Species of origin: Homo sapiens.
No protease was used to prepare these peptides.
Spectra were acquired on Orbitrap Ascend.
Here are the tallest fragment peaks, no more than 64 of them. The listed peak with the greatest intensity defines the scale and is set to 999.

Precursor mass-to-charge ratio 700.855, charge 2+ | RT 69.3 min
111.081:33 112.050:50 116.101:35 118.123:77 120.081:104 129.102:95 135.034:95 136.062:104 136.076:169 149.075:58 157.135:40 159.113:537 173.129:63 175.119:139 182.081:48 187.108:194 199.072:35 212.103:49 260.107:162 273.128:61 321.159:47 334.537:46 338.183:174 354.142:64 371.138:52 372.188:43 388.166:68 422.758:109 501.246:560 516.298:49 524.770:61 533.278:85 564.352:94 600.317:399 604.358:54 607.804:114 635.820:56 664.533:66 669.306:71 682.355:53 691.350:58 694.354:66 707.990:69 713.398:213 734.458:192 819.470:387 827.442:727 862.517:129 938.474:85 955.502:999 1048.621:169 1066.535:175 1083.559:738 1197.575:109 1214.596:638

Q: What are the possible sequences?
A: SVMQQNLVYYR (0.99)

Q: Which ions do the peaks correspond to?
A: y1+ = 175.119, y2+ = 338.183, y3+ = 501.246, y4+ = 600.317, y5+ = 713.398, y6+ = 827.442, y7+ = 955.502, y8+ = 1083.559, y9+ = 1214.596, y9++ = 607.804, b2+ = 187.108, y2-NH3+ = 321.159, y7-NH3+ = 938.474, y8-NH3+ = 1066.535, y9-NH3+ = 1197.575, a2+ = 159.113, int(MQ) = 260.107, int(MQQ) = 388.166, immonium Y = 136.076

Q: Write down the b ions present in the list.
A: b2.

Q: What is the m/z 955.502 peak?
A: The signal at m/z 955.502 is annotated y7+: the last 7 residues (QNLVYYR), charge 1+.